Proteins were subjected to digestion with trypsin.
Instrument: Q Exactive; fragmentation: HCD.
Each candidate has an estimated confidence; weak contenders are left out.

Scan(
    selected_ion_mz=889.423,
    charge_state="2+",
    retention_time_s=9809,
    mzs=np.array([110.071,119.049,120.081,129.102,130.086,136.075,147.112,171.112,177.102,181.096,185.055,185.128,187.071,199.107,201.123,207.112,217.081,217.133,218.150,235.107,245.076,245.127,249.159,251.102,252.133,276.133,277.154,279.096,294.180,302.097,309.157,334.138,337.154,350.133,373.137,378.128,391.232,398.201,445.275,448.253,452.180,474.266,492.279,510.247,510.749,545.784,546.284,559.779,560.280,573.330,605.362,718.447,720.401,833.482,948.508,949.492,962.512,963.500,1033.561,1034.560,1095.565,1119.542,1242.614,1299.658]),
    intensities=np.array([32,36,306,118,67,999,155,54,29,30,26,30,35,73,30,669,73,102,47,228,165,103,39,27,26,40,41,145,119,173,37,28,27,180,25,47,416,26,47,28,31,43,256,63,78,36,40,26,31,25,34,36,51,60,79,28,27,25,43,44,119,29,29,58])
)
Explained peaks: 120.081 -> immonium F, 129.102 -> y1-H2O, 130.086 -> y1-NH3, 136.075 -> immonium Y, 147.112 -> y1, 171.112 -> internal TP-CO, 181.096 -> internal TP-H2O, 187.071 -> internal EG, 199.107 -> internal TP, 207.112 -> a2, 217.081 -> internal DE-CO, 217.133 -> internal PF-CO, 235.107 -> b2, 245.076 -> internal DE, 245.127 -> internal PF, 251.102 -> internal YD-CO, 277.154 -> y2-NH3, 279.096 -> internal YD, 294.180 -> y2, 302.097 -> internal DEG, 334.138 -> internal EGF, 350.133 -> b3, 378.128 -> internal FDD, 391.232 -> y3, 474.266 -> y4-H2O, 492.279 -> y4, 605.362 -> y5, 718.447 -> y6, 948.508 -> y8, 1095.565 -> y9, 1299.658 -> y11
Candidate: AYDEGFFDDLITPFK
Confidence in the match: 99%
PTMs: none
Explained intensity: 81%
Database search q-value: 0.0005